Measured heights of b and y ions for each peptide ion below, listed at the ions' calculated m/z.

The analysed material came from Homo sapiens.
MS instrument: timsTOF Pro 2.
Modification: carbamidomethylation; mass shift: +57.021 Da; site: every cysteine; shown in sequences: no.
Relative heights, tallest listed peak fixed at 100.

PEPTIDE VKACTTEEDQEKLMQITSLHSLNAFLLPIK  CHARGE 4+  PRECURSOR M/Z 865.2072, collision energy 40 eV
357.250 (rel. 96) y3
460.213 (rel. 92) b8++
470.334 (rel. 49) y4
626.874 (rel. 86) y11++
646.277 (rel. 94) b11++
661.334 (rel. 49) b6
710.325 (rel. 83) b12++
730.486 (rel. 44) y6
766.867 (rel. 71) b13++
777.456 (rel. 8) y14++
790.376 (rel. 66) b7
801.523 (rel. 49) y7
896.416 (rel. 65) b15++
898.027 (rel. 54) y16++
915.566 (rel. 46) y8
952.958 (rel. 76) b16++
963.548 (rel. 100) y17++
1020.090 (rel. 73) y18++
1028.650 (rel. 19) y9
1034.446 (rel. 75) b9
1046.998 (rel. 21) b18++
1084.137 (rel. 71) y19++
1103.540 (rel. 57) b19++
1115.682 (rel. 84) y10
1162.505 (rel. 22) b10
1212.688 (rel. 48) y21++
1252.741 (rel. 44) y11
1272.128 (rel. 57) b22++
1364.668 (rel. 46) b24++
1419.642 (rel. 19) b12

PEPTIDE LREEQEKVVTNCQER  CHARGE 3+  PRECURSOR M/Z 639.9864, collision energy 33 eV
432.220 (rel. 46) y3
457.241 (rel. 45) b7++
503.243 (rel. 59) y8++
506.775 (rel. 44) b8++
528.278 (rel. 100) b4
556.309 (rel. 69) b9++
567.290 (rel. 40) y9++
592.251 (rel. 25) y4
606.833 (rel. 28) b10++
656.336 (rel. 37) b5
706.294 (rel. 18) y5
785.379 (rel. 36) b6
807.341 (rel. 58) y6
906.410 (rel. 52) y7
913.474 (rel. 44) b7
1005.478 (rel. 25) y8
1012.542 (rel. 22) b8

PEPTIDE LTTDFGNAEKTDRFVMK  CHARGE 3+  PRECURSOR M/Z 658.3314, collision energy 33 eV
278.153 (rel. 34) y2
431.214 (rel. 24) b4
524.290 (rel. 27) y4
635.304 (rel. 31) b6
669.845 (rel. 25) y11++
680.391 (rel. 3) y5
698.356 (rel. 34) y12++
771.890 (rel. 64) y13++
820.384 (rel. 19) b8
829.404 (rel. 31) y14++
879.928 (rel. 100) y15++
896.466 (rel. 40) y7
930.451 (rel. 30) y16++
1024.561 (rel. 14) y8
1153.603 (rel. 16) y9
1224.641 (rel. 14) y10
1338.683 (rel. 4) y11
1395.705 (rel. 22) y12